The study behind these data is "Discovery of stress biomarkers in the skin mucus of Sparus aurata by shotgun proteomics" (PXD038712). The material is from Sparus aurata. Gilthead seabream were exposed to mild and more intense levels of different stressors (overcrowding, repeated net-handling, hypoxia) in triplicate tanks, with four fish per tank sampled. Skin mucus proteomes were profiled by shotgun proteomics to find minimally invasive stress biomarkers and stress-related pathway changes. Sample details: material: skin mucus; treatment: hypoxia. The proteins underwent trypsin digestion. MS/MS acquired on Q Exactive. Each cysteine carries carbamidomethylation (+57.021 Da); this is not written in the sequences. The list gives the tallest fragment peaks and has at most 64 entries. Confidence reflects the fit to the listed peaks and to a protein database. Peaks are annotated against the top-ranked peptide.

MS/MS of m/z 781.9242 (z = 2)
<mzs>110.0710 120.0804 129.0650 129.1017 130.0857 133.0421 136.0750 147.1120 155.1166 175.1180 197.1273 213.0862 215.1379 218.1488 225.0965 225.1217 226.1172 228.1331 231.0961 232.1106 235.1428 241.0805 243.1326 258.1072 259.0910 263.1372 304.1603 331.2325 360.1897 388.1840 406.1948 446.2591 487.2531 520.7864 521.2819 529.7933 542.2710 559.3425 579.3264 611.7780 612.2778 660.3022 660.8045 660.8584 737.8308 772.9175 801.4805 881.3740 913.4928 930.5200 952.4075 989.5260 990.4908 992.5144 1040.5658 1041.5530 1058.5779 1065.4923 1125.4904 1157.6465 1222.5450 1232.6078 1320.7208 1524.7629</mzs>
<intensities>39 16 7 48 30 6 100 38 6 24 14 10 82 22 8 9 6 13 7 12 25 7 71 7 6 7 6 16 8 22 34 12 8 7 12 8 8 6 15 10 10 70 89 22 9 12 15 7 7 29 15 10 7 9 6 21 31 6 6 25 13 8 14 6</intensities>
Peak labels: 129.1017 is y1-H2O; 130.0857 is y1-NH3; 136.0750 is imm(Y); 147.1120 is y1; 215.1379 is a2; 218.1488 is y2; 225.1217 is b2-H2O; 228.1331 is int VQ; 235.1428 is int YV-CO; 243.1326 is b2; 258.1072 is int QE; 263.1372 is int YV; 331.2325 is y3; 388.1840 is b3-H2O; 406.1948 is b3; 446.2591 is y4; 487.2531 is b4-H2O; 520.7864 is y9-H2O++; 521.2819 is y9-NH3++; 529.7933 is y9++; 559.3425 is y5; 579.3264 is y10++; 660.8584 is y11++; 772.9175 is precursor-H2O++; 801.4805 is y7; 913.4928 is y8-NH3; 930.5200 is y8; 1040.5658 is y9-H2O; 1041.5530 is y9-NH3; 1058.5779 is y9; 1157.6465 is y10; 1232.6078 is b10; 1320.7208 is y11
Top candidate: ELYVQENKLDLAK
Confidence: secure
Modifications: none
Chemical formula: C70H115N17O23
Intensity explained: 63%
Organism: Sparus aurata
Residues the ladder does not order: E1-L2, N7-K8